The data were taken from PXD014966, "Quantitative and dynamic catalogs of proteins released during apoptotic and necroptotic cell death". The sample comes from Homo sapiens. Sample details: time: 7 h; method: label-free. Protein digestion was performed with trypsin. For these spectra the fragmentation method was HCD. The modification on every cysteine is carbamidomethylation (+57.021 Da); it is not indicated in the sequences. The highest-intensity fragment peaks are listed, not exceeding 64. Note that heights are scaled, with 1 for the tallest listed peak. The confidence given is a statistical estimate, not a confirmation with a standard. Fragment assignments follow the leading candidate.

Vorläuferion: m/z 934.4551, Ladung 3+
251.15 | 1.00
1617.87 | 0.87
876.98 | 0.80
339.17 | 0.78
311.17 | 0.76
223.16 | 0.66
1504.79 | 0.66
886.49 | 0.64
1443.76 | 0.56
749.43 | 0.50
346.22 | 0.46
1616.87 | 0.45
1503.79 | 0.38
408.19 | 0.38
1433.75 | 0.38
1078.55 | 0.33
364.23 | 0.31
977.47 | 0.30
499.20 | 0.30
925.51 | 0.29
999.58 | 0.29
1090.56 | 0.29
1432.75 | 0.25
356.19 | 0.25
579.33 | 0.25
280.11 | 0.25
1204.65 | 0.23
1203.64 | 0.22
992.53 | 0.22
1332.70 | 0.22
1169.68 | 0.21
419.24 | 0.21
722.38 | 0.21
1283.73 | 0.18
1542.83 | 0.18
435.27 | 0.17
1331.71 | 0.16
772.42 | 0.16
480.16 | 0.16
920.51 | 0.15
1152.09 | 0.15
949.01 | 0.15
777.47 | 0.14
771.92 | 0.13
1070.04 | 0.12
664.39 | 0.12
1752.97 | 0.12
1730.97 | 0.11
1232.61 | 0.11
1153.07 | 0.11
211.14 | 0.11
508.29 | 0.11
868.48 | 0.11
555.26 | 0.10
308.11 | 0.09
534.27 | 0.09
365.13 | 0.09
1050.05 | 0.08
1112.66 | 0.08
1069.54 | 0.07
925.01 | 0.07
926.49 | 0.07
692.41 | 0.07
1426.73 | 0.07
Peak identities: 508.29 is y4 | 579.33 is y5 | 692.41 is y6 | 749.43 is y7 | 886.49 is y8 | 999.58 is y9 | 1112.66 is y10 | 1169.68 is y11 | 1283.73 is y12 | 1443.76 is y13 | 722.38 is y13^2 | 1542.83 is y14 | 771.92 is y14^2 | 1752.97 is y16 | 876.98 is y16^2 | 920.51 is y17^2 | 949.01 is y18^2 | 992.53 is y19^2 | 1050.05 is y20^2 | 1078.55 is y21^2 | 1152.09 is y22^2 | 339.17 is b4 | 499.20 is b5 | 868.48 is y8-H2O | 1426.73 is y13-NH3 | 1069.54 is y21-H2O^2 | 1070.04 is y21-NH3^2 | 311.17 is a4 | 364.23 is int. LIH | 365.13 is int. CFG | 480.16 is int. CFGD | 772.42 is y14^2 M+1
Interpretation: [-17.0265]-QAGVCFGDSGSPLVCNGLIHGIASFVR 99%
Modified residues: cyclisation to pyroglutamate on the N-terminus
Elemental formula: C122H189N35O37S2
Monoisotopic mass: 2800.3425 Da
Precursor error: +0.3 ppm
Share of listed intensity explained: 47%
Bonds covered: 19 of 26
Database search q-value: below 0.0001
From protein: Neutrophil elastase (ELANE, P08246)
Stretches of unproven order: Q1-V4, P12-L13, S24-R27